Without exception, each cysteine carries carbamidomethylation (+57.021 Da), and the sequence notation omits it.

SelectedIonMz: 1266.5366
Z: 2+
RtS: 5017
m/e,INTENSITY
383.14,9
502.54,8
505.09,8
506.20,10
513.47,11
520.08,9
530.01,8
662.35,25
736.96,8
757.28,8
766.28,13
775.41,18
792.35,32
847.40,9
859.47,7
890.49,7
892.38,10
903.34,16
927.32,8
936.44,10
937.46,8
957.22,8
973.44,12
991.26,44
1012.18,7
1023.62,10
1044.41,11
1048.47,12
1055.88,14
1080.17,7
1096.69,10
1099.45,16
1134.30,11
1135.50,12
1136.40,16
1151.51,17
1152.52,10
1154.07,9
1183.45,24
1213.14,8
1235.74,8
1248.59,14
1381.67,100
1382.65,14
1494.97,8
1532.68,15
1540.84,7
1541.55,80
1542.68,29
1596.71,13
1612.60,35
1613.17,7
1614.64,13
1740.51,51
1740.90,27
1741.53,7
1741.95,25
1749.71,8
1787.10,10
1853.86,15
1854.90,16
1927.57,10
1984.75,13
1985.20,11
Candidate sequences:
* SNQAFMIQACPTSCGLCTPTCK (firm)
Modified residues: only the fixed ones
Elemental formula: C102H166N30O35S5
Theoretical neutral mass: 2531.0735 Da
Matched intensity: 64%
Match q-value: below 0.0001
Protein: ShKT domain-containing protein (AB1Y20_019790, A0AB34JVN0)
Position in protein: 81-102
Order not shown by the fragments: S1-F5, S13-C14, G15-L16, C17-T18, P19-K22
Peaks accounted for:
b4-H2O: 383.14
y4: 505.09
b5-H2O: 530.01
b6-NH3: 662.35
y6: 766.28
b7-NH3: 775.41
b7: 792.35
a8: 892.38
b8-NH3: 903.34
y16 2+: 927.32
y8: 936.44
b9-H2O: 973.44
b9: 991.26
b10-NH3: 1134.30
b10: 1151.51
b10 13C: 1152.52
y10: 1183.45
b11: 1248.59
y12: 1381.67
y12 13C: 1382.65
y13: 1541.55
y13 13C: 1542.68
b14: 1596.71
y14: 1612.60
y15: 1740.51
b16-NH3: 1749.71
y16: 1853.86
y16 13C: 1854.90
y17: 1984.75

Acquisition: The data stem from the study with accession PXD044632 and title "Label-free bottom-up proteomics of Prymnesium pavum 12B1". The origin of the sample is Prymnesium parvum. Enzyme used for proteolysis: trypsin. Data were collected with CID fragmentation on Orbitrap Fusion. Low-resolution MS/MS; allow 0.5 m/z on fragment masses.